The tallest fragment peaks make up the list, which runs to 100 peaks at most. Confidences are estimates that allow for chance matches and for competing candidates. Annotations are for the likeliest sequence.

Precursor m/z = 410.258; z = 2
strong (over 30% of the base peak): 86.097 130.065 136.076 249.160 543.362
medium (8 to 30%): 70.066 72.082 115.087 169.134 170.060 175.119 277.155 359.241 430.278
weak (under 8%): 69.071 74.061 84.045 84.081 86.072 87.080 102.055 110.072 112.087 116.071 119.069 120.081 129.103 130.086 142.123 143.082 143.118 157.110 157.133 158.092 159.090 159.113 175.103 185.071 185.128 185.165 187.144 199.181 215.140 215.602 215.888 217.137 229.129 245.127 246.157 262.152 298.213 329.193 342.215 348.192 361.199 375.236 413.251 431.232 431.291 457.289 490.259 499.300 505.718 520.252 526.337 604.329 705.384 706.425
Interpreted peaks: y1 at 175.119; y2 at 246.157; y3 at 359.241; y4 at 430.278; y5 at 543.362; y6 at 706.425; b2 at 277.155; y1-H2O at 157.110; y1-NH3 at 158.092; y2-NH3 at 229.129; y3-NH3 at 342.215; y4-NH3 at 413.251; y5-NH3 at 526.337; a2 at 249.160; LA-CO internal at 157.133; LA internal at 185.128; LAL internal at 298.213; YLA internal at 348.192; Imm-L/I at 86.097; Imm-R-NH3 at 112.087; Imm-Y at 136.076
Suggested sequence: LYLALAR (0.99)
PTMs: none; Chemical formula: C39H66N10O9; Monoisotopic mass: 818.5014 Da; Backbone bonds with an ion: 6 of 6; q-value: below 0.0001; Order not shown by the fragments: none

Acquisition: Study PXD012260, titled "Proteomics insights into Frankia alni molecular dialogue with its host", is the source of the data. The sample derives from Frankia alni ACN14a. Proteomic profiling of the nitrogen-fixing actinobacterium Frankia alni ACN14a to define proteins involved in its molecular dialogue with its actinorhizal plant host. Sample conditions: strain: ACN14a. The proteins were cleaved with trypsin. MS/MS acquired on Q Exactive.